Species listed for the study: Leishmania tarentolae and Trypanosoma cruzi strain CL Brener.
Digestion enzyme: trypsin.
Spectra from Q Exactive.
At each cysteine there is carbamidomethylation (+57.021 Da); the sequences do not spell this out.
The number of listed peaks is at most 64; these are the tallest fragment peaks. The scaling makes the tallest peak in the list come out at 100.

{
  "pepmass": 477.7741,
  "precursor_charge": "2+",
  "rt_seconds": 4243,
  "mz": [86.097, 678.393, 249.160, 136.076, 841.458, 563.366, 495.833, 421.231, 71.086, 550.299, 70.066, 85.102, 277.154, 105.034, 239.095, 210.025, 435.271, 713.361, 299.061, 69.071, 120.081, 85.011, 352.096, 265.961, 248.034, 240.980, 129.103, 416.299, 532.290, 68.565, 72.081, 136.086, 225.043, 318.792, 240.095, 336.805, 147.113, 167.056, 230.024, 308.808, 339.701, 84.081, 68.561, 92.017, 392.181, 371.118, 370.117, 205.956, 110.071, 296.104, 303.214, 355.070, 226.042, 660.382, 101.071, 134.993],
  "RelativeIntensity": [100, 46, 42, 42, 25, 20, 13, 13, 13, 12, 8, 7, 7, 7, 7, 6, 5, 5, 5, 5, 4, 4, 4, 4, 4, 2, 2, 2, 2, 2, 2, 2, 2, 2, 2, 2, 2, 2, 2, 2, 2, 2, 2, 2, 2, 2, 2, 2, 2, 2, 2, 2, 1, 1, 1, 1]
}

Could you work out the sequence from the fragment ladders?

The precursor sits at m/z 477.7741 with charge 2+, so the neutral mass is 953.534 Da.

In the y series, reading runs from the C-terminus and begins at water plus a proton (19.018):
y1 147.113: +128.095 = K
y2 303.214: +156.101 = R
y3 416.299: +113.085 = L/I
y4 563.366: +147.067 = F
y5 678.393: +115.027 = D
y6 841.458: +163.065 = Y
The gap from the last y ion to the whole peptide (MH+) is 113.08, which corresponds to L/I

In the b series, reading runs from the N-terminus and begins at a proton (1.007):
b2 277.154: +276.147 = a gap that could be L/I + Y
b3 392.181: +115.027 = D

We match the spectrum to IYDFIRK, calculated mass 953.533 Da. The ladders do not distinguish L from I.

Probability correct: 99%
Marked peaks:
| m/z | ion |
|---|---|
| 84.08 | immonium K-NH3 |
| 86.10 | immonium L/I |
| 120.08 | immonium F |
| 129.10 | y1-H2O |
| 136.08 | immonium Y |
| 147.11 | y1 |
| 249.16 | a2 |
| 277.15 | b2 |
| 303.21 | y2 |
| 339.70 | y5++ |
| 392.18 | b3 |
| 416.30 | y3 |
| 421.23 | y6++ |
| 532.29 | int. DFIR |
| 563.37 | y4 |
| 660.38 | y5-H2O |
| 678.39 | y5 |
| 841.46 | y6 |